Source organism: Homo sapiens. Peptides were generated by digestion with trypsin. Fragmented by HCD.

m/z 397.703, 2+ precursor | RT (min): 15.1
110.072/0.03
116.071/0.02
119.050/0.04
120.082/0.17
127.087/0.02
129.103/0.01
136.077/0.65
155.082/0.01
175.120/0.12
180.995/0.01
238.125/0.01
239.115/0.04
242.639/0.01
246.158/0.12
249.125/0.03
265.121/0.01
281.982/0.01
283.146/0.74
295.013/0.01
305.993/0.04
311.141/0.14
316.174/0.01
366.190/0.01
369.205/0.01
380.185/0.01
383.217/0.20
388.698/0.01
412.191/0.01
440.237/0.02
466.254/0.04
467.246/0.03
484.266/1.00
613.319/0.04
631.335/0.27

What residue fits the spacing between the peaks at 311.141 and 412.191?
The distance between the peaks is 101.050, which fits the residue mass of threonine (T), 101.048.

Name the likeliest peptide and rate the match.
* YFTHAR	very high

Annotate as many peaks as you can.
484.266	y4
283.146	a2
136.077	immonium Y
631.335	y5
383.217	y3
120.082	immonium F
311.141	b2
246.158	y2
175.120	y1
613.319	y5-H2O
239.115	int TH
466.254	y4-H2O
110.072	immonium H
249.125	int FT
388.698	precursor-H2O(2+)
366.190	y3-NH3
412.191	b3
316.174	y5(2+)
242.639	y4(2+)

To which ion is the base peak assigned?
The peak at m/z 484.266 comes from y4, that is, the last 4 residues (THAR), charge 1+.

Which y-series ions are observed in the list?
y1, y2, y3, y4 and y5.